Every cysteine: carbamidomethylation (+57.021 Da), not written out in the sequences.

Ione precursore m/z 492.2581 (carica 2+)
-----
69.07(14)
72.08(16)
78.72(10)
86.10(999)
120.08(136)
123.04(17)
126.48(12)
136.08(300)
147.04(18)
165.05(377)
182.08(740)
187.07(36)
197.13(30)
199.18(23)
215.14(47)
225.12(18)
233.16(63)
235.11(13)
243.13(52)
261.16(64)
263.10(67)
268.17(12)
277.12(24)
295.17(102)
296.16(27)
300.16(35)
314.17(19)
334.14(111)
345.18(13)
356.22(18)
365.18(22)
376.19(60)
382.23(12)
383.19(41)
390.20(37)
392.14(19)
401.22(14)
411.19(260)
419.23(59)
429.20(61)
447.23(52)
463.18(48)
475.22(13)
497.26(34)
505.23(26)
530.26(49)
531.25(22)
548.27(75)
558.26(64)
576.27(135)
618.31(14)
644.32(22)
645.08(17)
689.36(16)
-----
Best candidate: ELADFIIY
Conf.: 0.99
Modified residues: none; Calculated monoisotopic mass: 982.5011 Da; Precursor error: +0.5 ppm; Share of listed intensity explained: 75%; Protein's organism: Sordaria macrospora; Neutral mass: 982.502 Da; Specificity: one end was not made by the enzyme
Interpreted peaks:
86.10	Imm-L/I
120.08	Imm-F
136.08	Imm-Y
182.08	y1
187.07	int(AD)
215.14	a2
225.12	b2-H2O
233.16	int(FI-CO)
235.11	int(DF-CO)
243.13	b2
261.16	int(FI)
263.10	int(DF)
295.17	y2
296.16	b3-H2O
300.16	int(LAD)
314.17	b3
334.14	int(ADF)
376.19	int(DFI)
411.19	b4-H2O
429.20	b4
447.23	int(LADF)
558.26	b5-H2O
576.27	b5

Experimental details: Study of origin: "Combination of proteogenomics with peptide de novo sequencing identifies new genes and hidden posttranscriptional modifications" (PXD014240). Sampled organism(s): Sordaria macrospora. Mycelium ground in liquid nitrogen, buffer extraction, ethanol precipitation, trypsin or GluC digestion; fractionated peptides on Ultimate 3000 nanoLC with Q Exactive HF, or unfractionated on Orbitrap Fusion Lumos for label-free quantification and PRM; PEAKS searches. The peptides result from digestion with trypsin.